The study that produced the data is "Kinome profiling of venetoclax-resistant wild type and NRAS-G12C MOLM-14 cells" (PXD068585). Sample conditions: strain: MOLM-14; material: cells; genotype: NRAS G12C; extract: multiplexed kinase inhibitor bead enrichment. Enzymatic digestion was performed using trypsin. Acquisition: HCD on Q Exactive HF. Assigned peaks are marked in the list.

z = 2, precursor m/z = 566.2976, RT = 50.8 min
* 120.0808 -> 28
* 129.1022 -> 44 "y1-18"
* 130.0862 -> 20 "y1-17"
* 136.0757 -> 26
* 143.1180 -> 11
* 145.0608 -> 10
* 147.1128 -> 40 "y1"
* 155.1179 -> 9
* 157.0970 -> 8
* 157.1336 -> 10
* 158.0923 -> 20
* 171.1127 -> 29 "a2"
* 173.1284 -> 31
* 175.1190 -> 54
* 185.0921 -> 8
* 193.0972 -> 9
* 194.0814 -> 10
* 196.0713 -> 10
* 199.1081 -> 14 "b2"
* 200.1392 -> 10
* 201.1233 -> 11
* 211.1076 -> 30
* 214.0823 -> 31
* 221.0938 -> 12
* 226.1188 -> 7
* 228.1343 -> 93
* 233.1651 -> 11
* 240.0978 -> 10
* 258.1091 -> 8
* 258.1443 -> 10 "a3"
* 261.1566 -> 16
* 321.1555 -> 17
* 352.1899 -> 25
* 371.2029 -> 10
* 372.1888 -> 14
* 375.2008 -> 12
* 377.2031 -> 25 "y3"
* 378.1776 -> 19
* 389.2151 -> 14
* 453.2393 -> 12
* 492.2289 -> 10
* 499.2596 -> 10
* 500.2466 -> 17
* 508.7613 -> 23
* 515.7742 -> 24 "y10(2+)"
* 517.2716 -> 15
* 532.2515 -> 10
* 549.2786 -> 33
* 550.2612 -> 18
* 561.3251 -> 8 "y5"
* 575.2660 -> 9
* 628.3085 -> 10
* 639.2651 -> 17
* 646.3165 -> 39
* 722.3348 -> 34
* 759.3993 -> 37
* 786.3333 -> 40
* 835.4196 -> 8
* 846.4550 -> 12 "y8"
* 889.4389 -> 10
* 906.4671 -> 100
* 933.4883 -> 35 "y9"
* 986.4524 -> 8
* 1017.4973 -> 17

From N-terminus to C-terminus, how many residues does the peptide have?
11 amino acid residues.

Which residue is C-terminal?
K, lysine.

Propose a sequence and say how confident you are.
TPSGDLAITEK, high